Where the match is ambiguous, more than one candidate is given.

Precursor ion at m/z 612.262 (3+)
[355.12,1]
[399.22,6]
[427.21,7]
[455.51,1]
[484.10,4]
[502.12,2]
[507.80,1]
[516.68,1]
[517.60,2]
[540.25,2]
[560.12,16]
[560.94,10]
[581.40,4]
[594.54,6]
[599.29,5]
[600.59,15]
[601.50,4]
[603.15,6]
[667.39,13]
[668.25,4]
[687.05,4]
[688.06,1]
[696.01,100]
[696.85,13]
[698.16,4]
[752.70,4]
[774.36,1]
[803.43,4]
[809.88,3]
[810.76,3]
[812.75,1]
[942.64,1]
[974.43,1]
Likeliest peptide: ESDLGDVSEEHGEW(kyn)NK - more likely than not, 75%
Explained peaks: y9 2+ = 560.12, y11 2+ = 667.39, y12 2+ = 696.01, y14 2+ = 809.88, b8 = 803.43, b4-H2O = 427.21, b6-H2O = 599.29

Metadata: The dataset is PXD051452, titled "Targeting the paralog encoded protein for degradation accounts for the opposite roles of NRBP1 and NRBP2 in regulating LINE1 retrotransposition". Species of origin: Homo sapiens. Conditions of this sample: strain: MCF-7; material: cells; extract: immunoprecipitate, in-gel trypsin digest. Protease used: trypsin. Fragments were measured at unit resolution, so match them within 0.5 m/z.